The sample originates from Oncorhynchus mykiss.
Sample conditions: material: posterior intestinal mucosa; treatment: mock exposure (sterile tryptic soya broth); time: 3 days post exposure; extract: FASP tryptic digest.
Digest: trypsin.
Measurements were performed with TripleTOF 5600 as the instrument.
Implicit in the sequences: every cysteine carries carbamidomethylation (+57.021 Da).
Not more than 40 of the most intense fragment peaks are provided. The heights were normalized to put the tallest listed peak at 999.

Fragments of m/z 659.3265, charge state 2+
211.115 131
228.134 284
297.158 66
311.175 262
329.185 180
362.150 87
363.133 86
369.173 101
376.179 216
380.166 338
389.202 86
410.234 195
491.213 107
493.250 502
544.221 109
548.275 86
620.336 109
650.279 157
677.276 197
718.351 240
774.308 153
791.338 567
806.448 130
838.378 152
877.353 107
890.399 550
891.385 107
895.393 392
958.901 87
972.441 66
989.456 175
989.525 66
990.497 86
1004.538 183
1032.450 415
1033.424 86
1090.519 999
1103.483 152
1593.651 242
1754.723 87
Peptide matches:
  VQTVVNWDNDK: firm
Calculated mass: 1316.6361 Da
Error: +1.8 ppm
Explained intensity: 47%
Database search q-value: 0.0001
Interpreted peaks:
  228.134 b2+
  311.175 b3-H2O+
  329.185 b3+
  376.179 y3+
  410.234 b4-H2O+
  491.213 y4+
  677.276 y5+
  774.308 y6-NH3+
  791.338 y6+
  890.399 y7+
  972.441 y8-NH3+
  989.456 y8+
  1090.519 y9+